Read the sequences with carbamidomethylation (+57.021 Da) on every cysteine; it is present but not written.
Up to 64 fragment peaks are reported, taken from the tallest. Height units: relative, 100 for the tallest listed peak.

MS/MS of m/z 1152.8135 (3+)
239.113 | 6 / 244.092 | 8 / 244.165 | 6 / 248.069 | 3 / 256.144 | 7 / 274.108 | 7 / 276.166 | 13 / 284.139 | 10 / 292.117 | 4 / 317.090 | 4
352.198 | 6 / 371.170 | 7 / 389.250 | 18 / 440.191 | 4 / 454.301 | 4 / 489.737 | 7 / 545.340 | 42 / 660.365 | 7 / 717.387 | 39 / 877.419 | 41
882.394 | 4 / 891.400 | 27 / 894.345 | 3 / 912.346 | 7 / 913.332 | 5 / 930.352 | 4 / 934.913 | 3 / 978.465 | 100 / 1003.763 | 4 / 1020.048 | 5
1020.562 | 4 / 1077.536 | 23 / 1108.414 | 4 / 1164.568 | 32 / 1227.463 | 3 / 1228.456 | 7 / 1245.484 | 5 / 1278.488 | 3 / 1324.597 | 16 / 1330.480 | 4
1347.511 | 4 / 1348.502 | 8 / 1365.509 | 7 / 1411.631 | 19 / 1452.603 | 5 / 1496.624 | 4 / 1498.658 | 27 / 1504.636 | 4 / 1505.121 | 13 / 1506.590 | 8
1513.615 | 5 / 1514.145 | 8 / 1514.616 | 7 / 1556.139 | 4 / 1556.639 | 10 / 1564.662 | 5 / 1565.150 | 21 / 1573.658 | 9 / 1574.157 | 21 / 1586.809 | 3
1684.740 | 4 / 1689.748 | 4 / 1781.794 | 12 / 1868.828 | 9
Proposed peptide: no confident match
Precursor neutral mass: 3455.419 Da

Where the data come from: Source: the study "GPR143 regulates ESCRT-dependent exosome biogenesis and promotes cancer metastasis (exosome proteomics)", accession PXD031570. Sample from Homo sapiens. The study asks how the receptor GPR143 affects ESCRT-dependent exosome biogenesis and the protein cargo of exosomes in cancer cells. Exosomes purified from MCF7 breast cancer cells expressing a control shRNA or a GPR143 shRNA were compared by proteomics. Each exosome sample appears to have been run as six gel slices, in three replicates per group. The sample: strain: MCF7; material: exosomes. The spectra were recorded on Q Exactive.